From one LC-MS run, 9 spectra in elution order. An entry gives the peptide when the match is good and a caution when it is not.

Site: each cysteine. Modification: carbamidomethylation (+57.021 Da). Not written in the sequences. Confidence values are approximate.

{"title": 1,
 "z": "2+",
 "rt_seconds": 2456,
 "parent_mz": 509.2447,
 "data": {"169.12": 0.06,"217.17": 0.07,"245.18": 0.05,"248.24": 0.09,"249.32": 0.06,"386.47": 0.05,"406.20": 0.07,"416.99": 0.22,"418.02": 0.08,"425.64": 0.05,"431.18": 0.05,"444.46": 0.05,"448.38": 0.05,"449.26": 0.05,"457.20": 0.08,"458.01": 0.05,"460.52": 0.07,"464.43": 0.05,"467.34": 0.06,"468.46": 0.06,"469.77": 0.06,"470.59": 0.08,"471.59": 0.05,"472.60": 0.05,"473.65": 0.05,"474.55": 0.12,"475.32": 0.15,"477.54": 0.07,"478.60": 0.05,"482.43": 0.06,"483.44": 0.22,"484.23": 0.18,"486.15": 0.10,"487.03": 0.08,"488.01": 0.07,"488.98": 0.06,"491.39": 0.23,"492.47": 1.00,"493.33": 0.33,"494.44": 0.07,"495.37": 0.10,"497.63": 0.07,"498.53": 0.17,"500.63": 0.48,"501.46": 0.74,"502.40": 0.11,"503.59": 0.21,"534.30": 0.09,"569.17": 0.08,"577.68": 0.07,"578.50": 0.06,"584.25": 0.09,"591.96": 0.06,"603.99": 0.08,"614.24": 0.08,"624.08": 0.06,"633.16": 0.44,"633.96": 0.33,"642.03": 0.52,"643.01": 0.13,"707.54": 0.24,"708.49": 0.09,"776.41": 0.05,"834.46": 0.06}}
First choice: no peptide assigned
Observed mass: 1016.475 Da

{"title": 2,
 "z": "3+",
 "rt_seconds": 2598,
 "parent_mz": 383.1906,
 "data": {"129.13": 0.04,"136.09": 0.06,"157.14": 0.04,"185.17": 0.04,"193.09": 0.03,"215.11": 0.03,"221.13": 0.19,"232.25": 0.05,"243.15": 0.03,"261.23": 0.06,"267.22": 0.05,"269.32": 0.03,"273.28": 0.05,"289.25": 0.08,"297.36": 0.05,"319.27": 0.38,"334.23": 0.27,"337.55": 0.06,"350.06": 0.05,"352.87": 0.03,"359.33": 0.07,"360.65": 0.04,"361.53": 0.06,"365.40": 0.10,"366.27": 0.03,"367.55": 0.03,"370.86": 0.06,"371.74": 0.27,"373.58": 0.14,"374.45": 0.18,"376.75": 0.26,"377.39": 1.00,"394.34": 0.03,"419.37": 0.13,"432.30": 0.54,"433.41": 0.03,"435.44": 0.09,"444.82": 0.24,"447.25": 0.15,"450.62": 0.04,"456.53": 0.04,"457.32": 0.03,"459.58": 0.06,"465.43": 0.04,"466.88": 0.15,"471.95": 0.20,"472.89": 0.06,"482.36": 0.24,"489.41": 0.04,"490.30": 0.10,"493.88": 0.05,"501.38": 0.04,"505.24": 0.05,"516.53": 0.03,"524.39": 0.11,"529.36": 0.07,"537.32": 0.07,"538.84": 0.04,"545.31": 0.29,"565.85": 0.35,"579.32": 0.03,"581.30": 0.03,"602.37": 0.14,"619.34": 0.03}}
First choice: not identified
Observed mass: 1146.550 Da

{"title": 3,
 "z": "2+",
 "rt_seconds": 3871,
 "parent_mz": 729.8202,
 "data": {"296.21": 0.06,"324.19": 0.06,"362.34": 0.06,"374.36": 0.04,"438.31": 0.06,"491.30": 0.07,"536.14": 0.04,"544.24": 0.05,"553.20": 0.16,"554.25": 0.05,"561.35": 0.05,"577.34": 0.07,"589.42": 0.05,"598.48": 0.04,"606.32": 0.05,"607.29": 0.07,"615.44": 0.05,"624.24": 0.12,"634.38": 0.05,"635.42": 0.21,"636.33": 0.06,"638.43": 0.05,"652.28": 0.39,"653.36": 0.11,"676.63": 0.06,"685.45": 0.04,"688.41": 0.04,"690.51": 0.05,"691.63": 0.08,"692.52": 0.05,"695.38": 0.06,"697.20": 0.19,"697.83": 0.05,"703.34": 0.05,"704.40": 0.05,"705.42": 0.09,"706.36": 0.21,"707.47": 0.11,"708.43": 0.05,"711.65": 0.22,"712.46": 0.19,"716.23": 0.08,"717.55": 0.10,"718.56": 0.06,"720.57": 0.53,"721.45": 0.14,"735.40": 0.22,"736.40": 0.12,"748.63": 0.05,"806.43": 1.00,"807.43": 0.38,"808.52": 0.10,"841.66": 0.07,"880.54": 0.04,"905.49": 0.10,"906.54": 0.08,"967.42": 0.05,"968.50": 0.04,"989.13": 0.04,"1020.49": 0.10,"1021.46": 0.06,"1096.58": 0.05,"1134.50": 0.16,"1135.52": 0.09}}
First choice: no confident match
Observed mass: 1457.626 Da

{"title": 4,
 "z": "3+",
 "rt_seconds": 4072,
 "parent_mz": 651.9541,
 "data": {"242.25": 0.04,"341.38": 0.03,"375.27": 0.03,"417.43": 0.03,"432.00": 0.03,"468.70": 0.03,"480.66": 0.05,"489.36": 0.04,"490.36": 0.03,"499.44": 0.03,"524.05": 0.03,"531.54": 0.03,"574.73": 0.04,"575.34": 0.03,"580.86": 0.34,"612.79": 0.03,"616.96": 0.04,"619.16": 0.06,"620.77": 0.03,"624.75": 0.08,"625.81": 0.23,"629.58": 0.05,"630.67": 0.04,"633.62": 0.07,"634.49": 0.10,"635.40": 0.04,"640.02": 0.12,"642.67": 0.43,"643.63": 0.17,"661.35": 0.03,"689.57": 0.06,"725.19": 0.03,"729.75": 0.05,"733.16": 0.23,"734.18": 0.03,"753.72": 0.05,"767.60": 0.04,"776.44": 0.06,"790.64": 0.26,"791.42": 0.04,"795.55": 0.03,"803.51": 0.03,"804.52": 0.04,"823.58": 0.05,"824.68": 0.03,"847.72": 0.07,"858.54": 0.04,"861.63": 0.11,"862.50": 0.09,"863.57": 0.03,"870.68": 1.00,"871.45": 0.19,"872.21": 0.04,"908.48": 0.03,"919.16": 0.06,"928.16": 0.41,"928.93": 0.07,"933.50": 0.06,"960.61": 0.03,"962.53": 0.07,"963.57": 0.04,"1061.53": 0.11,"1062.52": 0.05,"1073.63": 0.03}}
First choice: VDCDSESDIASQYHISK
Reliability: 99%
Also possible: -
PTMs: only the fixed ones
Elemental formula: C80H124N22O33S
Theoretical neutral mass: 1952.8422 Da
Backbone bonds with an ion: 8 of 16
Observed mass: 1952.840 Da
Order not fixed by the main ion series: S7-I9, A10-H14, I15-K17
Fragment ions:
mz,ion
375.27,b3+
580.86,y15+++
624.75,y11++
689.57,y12++
733.16,y13++
790.64,y14++
804.52,b14++
870.68,y15++
928.16,y16++
933.50,y8+

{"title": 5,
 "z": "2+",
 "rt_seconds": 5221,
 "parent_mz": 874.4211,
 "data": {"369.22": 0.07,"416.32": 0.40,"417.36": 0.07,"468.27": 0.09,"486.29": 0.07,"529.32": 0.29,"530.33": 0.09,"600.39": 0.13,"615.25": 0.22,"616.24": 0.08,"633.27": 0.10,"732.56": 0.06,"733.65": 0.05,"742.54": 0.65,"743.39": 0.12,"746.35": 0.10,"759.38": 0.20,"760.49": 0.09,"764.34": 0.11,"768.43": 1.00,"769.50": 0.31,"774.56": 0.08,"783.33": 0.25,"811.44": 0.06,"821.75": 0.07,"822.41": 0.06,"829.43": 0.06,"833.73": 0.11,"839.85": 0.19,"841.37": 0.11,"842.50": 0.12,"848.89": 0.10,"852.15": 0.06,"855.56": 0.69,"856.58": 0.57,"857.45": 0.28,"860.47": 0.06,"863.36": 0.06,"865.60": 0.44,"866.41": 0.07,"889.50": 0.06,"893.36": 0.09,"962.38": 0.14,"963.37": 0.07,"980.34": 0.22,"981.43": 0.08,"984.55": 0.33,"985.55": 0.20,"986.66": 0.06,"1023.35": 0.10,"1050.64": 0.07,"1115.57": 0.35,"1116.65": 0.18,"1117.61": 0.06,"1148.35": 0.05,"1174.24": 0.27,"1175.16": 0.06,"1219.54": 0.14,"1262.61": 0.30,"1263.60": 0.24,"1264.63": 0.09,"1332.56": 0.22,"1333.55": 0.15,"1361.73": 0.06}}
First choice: EAADVM[Oxidation]MESPAAIQLR
Reliability: 99%
Also possible: -
PTMs: oxidation on M6
Elemental formula: C72H122N20O26S2
Theoretical neutral mass: 1746.8281 Da
Backbone bonds with an ion: 10 of 15
Observed mass: 1746.828 Da
Order not fixed by the main ion series: E1-A2, A3-D4, P10-A11, Q14-R16
Fragment ions:
mz,ion
369.22,b4-H2O+
416.32,y3+
417.36,y3+ iso1
468.27,b5-H2O+
486.29,b5+
529.32,y4+
530.33,y4+ iso1
600.39,y5+
615.25,b6-H2O+
633.27,b6+
746.35,b7-H2O+
764.34,b7+
768.43,y7+
769.50,y7+ iso1
774.56,y14++
855.56,y8+
865.60,parent-H2O++
893.36,b8+
962.38,b9-H2O+
980.34,b9+
981.43,b9+ iso1
984.55,y9+
985.55,y9+ iso1
1115.57,y10+
1116.65,y10+ iso1
1148.35,b11+
1219.54,b12+
1262.61,y11+
1263.60,y11+ iso1
1332.56,b13+
1333.55,b13+ iso1
1361.73,y12+

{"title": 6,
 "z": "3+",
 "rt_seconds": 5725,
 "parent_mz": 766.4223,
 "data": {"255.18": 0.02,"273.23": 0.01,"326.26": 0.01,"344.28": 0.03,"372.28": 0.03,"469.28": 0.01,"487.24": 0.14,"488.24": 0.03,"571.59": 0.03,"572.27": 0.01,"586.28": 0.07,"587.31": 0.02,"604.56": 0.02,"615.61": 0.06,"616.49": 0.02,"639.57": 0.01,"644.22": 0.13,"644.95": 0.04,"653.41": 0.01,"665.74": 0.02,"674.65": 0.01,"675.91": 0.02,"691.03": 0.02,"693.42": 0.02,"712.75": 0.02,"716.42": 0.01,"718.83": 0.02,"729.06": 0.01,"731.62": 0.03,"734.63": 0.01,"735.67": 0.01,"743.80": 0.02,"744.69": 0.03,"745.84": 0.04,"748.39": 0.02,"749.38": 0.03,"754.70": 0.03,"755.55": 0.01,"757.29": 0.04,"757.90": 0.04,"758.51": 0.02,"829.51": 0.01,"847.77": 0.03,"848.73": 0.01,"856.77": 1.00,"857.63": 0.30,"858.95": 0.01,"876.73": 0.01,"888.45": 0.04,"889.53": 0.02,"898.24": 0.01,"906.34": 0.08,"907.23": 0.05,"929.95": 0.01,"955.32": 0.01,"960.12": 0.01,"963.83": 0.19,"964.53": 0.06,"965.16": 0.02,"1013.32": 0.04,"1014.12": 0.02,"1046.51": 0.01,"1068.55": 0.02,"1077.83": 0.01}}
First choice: [Acetyl]-TEVDVPQTRPPEPLSIHIVK
Reliability: 99%
Also possible: -
PTMs: acetylation on the N-terminus
Elemental formula: C103H169N27O32
Theoretical neutral mass: 2296.2427 Da
Backbone bonds with an ion: 6 of 19
Observed mass: 2296.245 Da
Order not fixed by the main ion series: T1-E2, P6-T8, P10-K20
Fragment ions:
mz,ion
255.18,b2-H2O+
344.28,a3+
372.28,b3+
487.24,b4+
488.24,b4+ iso1
586.28,b5+
587.31,b5+ iso1
604.56,y16+++
615.61,y11++
675.91,y18+++
693.42,y12++
856.77,y15++
963.83,y17++
1013.32,y18++

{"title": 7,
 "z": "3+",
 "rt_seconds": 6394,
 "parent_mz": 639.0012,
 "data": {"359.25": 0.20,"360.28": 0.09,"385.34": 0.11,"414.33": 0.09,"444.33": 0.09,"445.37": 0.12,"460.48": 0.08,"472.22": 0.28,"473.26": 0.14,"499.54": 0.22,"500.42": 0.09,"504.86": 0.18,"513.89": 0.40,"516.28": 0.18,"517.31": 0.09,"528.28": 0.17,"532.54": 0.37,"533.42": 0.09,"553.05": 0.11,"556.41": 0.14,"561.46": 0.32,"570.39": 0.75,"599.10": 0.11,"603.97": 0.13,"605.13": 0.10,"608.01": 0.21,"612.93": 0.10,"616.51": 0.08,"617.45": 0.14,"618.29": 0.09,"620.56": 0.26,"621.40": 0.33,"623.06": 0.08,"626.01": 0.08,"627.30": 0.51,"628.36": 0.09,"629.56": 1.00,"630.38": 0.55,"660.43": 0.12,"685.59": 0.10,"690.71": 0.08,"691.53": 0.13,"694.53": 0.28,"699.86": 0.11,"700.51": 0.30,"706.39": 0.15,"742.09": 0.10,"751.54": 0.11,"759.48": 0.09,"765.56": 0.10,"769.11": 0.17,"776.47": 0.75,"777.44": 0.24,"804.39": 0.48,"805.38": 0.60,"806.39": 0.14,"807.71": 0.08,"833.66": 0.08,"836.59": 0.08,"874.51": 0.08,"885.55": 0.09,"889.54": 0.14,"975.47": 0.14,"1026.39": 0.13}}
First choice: QYKDYLSGAIFTNPGLK
Reliability: 75%
Also possible: none of these - 25%
Observed mass: 1913.982 Da
Fragment ions:
mz,ion
414.33,y4+
445.37,y8++
513.89,b9++
528.28,y5+
553.05,y11++
561.46,b10-H2O++
570.39,b10++
629.56,y6+
694.53,b12++
751.54,b13++
776.47,y7+
777.44,y7+ iso1
889.54,y8+
1026.39,b9+

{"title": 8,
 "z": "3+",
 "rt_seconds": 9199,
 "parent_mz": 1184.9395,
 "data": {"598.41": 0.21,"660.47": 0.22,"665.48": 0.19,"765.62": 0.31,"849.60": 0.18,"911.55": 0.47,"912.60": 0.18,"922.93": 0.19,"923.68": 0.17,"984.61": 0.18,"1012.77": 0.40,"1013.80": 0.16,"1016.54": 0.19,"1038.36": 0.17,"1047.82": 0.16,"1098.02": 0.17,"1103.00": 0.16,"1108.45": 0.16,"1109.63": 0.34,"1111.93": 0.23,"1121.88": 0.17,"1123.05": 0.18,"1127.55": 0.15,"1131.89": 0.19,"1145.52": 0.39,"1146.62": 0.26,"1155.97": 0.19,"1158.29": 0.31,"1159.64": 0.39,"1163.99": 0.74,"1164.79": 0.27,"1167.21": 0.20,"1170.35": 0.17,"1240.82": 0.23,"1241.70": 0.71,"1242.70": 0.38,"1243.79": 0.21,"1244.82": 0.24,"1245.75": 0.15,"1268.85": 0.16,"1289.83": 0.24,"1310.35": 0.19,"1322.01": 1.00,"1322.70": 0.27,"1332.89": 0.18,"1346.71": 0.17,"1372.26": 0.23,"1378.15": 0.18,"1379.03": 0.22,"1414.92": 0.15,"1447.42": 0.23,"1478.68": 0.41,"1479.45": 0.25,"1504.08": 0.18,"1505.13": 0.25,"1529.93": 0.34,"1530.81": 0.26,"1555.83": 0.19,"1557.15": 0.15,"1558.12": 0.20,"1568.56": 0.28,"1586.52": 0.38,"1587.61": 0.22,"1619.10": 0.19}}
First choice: GPVKTDTVLPIHAEAPAFTEM[Oxidation]SVEQEVLETGIK
Reliability: 99%
Also possible: -
PTMs: oxidation on M21
Elemental formula: C157H254N38O53S
Theoretical neutral mass: 3551.8069 Da
Backbone bonds with an ion: 17 of 32
Observed mass: 3551.797 Da
Order not fixed by the main ion series: G1-K4, T5-D6, T7-V8, P10-A13, E14-A15, P16-A17, T19-E20, Q25-V27, G31-K33
Fragment ions:
mz,ion
598.41,b6+
660.47,y6+
665.48,b13++
765.62,b15++
849.60,b17++
911.55,b9+
912.60,b9+ iso1
922.93,b18++
1012.77,y18++
1016.54,y9+
1038.36,b20++
1111.93,b21++
1145.52,y10+
1146.62,y10+ iso1
1240.82,b12-H2O+
1241.70,b12-NH3+
1242.70,b12-NH3+ iso1
1244.82,y11+
1245.75,y11+ iso1
1322.01,y24++
1378.15,y25++
1447.42,b27++
1478.68,y13+
1504.08,b28++
1529.93,b15+
1530.81,b15+ iso1
1568.56,b29++
1586.52,y29++
1619.10,b30++

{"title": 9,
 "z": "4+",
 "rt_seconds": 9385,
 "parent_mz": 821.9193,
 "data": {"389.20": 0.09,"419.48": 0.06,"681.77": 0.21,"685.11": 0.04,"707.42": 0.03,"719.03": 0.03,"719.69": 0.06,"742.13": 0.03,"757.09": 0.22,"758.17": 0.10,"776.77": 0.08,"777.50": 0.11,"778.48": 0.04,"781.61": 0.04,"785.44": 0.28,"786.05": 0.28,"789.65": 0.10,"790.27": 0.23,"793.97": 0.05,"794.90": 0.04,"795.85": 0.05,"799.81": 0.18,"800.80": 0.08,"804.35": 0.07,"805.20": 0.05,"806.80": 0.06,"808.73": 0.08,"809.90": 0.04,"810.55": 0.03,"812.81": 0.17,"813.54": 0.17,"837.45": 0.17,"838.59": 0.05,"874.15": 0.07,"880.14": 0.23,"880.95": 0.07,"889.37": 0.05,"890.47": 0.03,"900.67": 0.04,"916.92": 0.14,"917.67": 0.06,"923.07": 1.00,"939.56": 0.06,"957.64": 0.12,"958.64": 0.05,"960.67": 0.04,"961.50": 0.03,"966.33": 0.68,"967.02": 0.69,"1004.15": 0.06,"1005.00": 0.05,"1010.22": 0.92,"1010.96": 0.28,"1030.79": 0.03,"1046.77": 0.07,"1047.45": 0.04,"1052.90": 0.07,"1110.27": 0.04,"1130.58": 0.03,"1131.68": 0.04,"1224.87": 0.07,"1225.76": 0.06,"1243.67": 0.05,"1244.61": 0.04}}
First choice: [Acetyl]-SQMMQQLQLLKDFVALCQKDPDVLHEK
Reliability: 85%
Also possible: none of these - 15%
PTMs: acetylation on the N-terminus
Elemental formula: C143H234N38O44S3
Theoretical neutral mass: 3283.6403 Da
Backbone bonds with an ion: 10 of 26
Observed mass: 3283.648 Da
Order not fixed by the main ion series: S1-Q2, M4-Q5, Q6-L7, D12-V14, A15-D20, P21-K27
Fragment ions:
mz,ion
389.20,b3+
681.77,y17+++
757.09,y19+++
776.77,y13++
799.81,y20+++
837.45,y7+
838.59,y7+ iso1
880.14,y22+++
889.37,b7+
890.47,b7+ iso1
957.64,y16++
966.33,y24+++
1010.22,y25+++
1130.58,b9+
1224.87,b20++
1243.67,b10+
1244.61,b10+ iso1

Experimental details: Sample: Magallana gigas. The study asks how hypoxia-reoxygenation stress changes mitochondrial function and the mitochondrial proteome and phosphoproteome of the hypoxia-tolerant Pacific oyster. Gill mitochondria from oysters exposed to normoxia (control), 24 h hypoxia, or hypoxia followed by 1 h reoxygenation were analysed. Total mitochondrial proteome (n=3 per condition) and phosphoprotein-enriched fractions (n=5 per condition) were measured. Experimental condition: material: gill mitochondria; extract: phosphoprotein-enriched mitochondrial proteins. Peptides were produced with trypsin as the protease. Fragmentation: CID. The fragment scans are low resolution (about ±0.5 m/z).